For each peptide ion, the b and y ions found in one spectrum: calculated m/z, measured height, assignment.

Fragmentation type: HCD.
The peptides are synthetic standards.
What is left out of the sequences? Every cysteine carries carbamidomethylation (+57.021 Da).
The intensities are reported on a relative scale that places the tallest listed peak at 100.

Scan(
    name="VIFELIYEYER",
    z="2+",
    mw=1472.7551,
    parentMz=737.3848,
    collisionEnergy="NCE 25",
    mz_values=np.array([175.119, 213.160, 304.162, 360.228, 467.225, 489.271, 493.253, 596.267, 602.355, 631.309, 687.851, 715.439, 759.331, 872.415, 878.502, 985.499, 1007.545, 1114.542, 1261.610, 1374.694]),
    intensity_values=np.array([7, 48, 5, 15, 15, 32, 2, 25, 32, 16, 2, 13, 100, 81, 3, 49, 2, 31, 84, 2]),
    assignment=["y1", "b2", "y2", "b3", "y3", "b4", "y7^2+", "y4", "b5", "y9^2+", "y10^2+", "b6", "y5", "y6", "b7", "y7", "b8", "y8", "y9", "y10"]
)

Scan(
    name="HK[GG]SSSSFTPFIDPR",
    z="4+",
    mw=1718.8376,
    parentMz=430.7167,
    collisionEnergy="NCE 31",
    mz_values=np.array([175.119, 272.172, 364.670, 372.706, 380.204, 387.199, 438.204, 488.728, 500.283, 537.254, 554.268, 641.300, 647.351, 728.332, 744.404, 875.401, 976.448]),
    intensity_values=np.array([9, 100, 1, 1, 2, 4, 2, 5, 6, 5, 1, 2, 7, 4, 10, 4, 3]),
    assignment=["y1", "y2", "b6^2+", "y6^2+", "b2", "y3", "b7^2+", "b8^2+", "y4", "b9^2+", "b4", "b5", "y5", "b6", "y6", "b7", "b8"]
)

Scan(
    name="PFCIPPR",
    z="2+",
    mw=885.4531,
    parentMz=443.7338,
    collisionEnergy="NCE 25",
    mz_values=np.array([175.119, 245.128, 272.172, 321.673, 369.224, 395.207, 405.159, 482.309, 518.243, 642.339, 789.408]),
    intensity_values=np.array([7, 30, 4, 3, 58, 10, 37, 28, 9, 100, 44]),
    assignment=["y1", "b2", "y2", "y5^2+", "y3", "y6^2+", "b3", "y4", "b4", "y5", "y6"]
)

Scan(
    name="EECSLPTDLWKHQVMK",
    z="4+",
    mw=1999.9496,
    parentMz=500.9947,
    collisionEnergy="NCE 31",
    mz_values=np.array([147.113, 259.092, 278.153, 321.673, 377.222, 385.721, 419.123, 429.229, 461.580, 478.760, 505.280, 506.155, 535.302, 575.275, 592.816, 642.339, 643.340, 691.866, 748.408, 770.434, 791.924, 956.513, 1069.598]),
    intensity_values=np.array([16, 8, 20, 8, 5, 3, 6, 1, 66, 16, 10, 15, 14, 2, 23, 29, 46, 100, 5, 14, 2, 10, 2]),
    assignment=["y1", "b2", "y2", "y5^2+", "y3", "y6^2+", "b3", "y10^3+", "y11^3+", "y7^2+", "y4", "b4", "y8^2+", "b14^3+", "y9^2+", "y5", "y10^2+", "y11^2+", "y12^2+", "y6", "y13^2+", "y7", "y8"]
)